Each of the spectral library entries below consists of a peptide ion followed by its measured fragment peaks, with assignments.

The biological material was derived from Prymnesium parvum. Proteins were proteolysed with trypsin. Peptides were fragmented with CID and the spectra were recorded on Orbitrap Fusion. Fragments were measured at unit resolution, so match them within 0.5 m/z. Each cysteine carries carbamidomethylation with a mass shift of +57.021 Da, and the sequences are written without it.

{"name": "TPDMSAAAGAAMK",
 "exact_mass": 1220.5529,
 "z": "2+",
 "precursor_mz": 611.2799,
 "mz": [199.1, 213.2, 219.1, 278.1, 296.1, 314.2, 342.2, 344.1, 349.2, 356.1, 369.0, 385.3, 386.3, 391.2, 417.1, 420.3, 427.2, 445.2, 454.2, 476.2, 477.2, 492.3, 496.2, 500.1, 514.2, 532.1, 547.3, 548.3, 554.2, 554.8, 560.8, 570.3, 571.5, 575.3, 584.3, 585.1, 589.3, 593.3, 599.4, 601.8, 602.3, 603.3, 619.3, 620.2, 644.3, 650.4, 656.4, 674.5, 690.4, 727.5, 733.4, 745.3, 777.4, 784.4, 873.4, 880.4, 908.5, 926.4, 944.4, 947.5, 995.5, 1010.5, 1023.6, 1075.5],
 "relInt": [13, 5, 6, 7, 6, 28, 8, 9, 10, 5, 10, 9, 5, 4, 19, 7, 5, 24, 5, 6, 37, 6, 7, 5, 5, 20, 4, 36, 20, 8, 50, 9, 11, 6, 5, 11, 9, 23, 6, 38, 83, 12, 32, 8, 5, 7, 4, 5, 51, 7, 6, 9, 100, 6, 5, 4, 29, 5, 10, 5, 21, 4, 45, 7],
 "label": ["b2", "", "", "y2", "b3-18", "b3", "", "", "y3", "", "", "", "", "", "a4", "y4", "b4-18", "b4", "", "", "y5", "", "", "", "b5-18", "b5", "", "y6", "", "", "y12^2", "", "", "a6", "", "", "", "", "", "", "precursor-18^2", "", "y7", "y7+i", "", "", "b7-18", "", "y8", "", "", "b8", "y9", "b9-18", "b10", "", "y10", "b11-18", "b11", "", "", "", "y11", "b12"]}
Match confidence: 0.99

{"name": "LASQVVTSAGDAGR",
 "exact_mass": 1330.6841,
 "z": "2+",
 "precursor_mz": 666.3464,
 "mz": [232.2, 244.1, 303.2, 304.2, 305.2, 315.2, 414.2, 418.5, 449.3, 464.3, 471.3, 475.2, 481.3, 482.2, 485.2, 499.3, 500.2, 513.4, 546.3, 547.2, 565.5, 574.2, 580.4, 581.4, 598.4, 599.2, 600.2, 615.4, 619.3, 633.3, 634.3, 644.8, 648.3, 648.8, 649.3, 657.4, 657.8, 658.3, 681.4, 699.5, 714.4, 718.5, 733.5, 734.4, 735.1, 735.4, 820.5, 833.4, 834.5, 839.5, 846.4, 848.3, 848.6, 857.5, 891.3, 891.7, 919.4, 932.5, 945.6, 1018.3, 1018.7, 1046.7, 1089.5, 1157.6],
 "relInt": [8, 10, 19, 20, 11, 37, 36, 8, 9, 10, 8, 52, 14, 9, 14, 46, 12, 8, 48, 11, 10, 9, 15, 8, 45, 8, 15, 10, 19, 41, 13, 17, 22, 17, 20, 100, 88, 18, 11, 12, 9, 17, 17, 69, 10, 16, 18, 92, 31, 12, 12, 9, 10, 17, 8, 8, 50, 22, 8, 9, 11, 10, 16, 8],
 "label": ["y2", "a3", "y3", "", "", "", "", "y4", "", "", "a5", "y5", "b5-18", "", "", "b5", "b5+i", "", "y6", "y6+i", "", "", "b6-18", "", "b6", "b6+i", "", "", "", "y7", "y7+i", "", "", "", "", "precursor-18^2", "", "", "b7-18", "b7", "", "", "", "y8", "", "", "", "y9", "y9+i", "b9-18", "", "", "", "b9", "", "", "", "y10", "", "", "", "", "", "b13"]}
Match confidence: 0.99

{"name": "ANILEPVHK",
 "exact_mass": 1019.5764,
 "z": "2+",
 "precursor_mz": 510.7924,
 "mz": [185.1, 186.1, 187.3, 215.1, 230.2, 286.0, 287.1, 299.1, 315.2, 321.2, 339.2, 342.1, 343.2, 367.3, 380.9, 382.2, 395.3, 412.2, 418.3, 427.3, 439.3, 439.7, 445.3, 452.8, 462.3, 465.2, 466.2, 467.2, 475.3, 480.4, 483.2, 492.3, 492.8, 493.3, 494.3, 501.2, 501.7, 502.2, 502.8, 504.5, 541.2, 555.2, 559.4, 564.3, 565.2, 576.3, 591.2, 609.3, 627.2, 648.4, 678.4, 681.4, 682.5, 705.4, 706.4, 716.3, 722.5, 769.4, 777.4, 791.4, 805.4, 835.4, 835.7, 874.4],
 "relInt": [7, 32, 6, 10, 21, 7, 6, 18, 20, 9, 12, 6, 7, 7, 8, 7, 10, 37, 17, 6, 15, 7, 8, 7, 13, 12, 21, 8, 10, 38, 7, 65, 17, 9, 7, 37, 100, 33, 8, 17, 14, 8, 19, 17, 9, 10, 10, 42, 6, 8, 11, 23, 10, 11, 44, 7, 58, 12, 6, 42, 10, 13, 12, 14],
 "label": ["", "b2", "", "", "", "", "", "b3", "", "", "", "", "", "", "", "", "b4-17", "b4", "y7^2", "", "", "", "", "", "", "", "", "", "y8^2", "y4", "", "", "", "", "", "", "precursor-18^2", "", "", "", "b5", "", "", "", "", "", "", "y5", "", "", "", "", "", "y6-17", "", "", "y6", "", "", "", "", "y7", "", "b8"]}
Match confidence: 0.99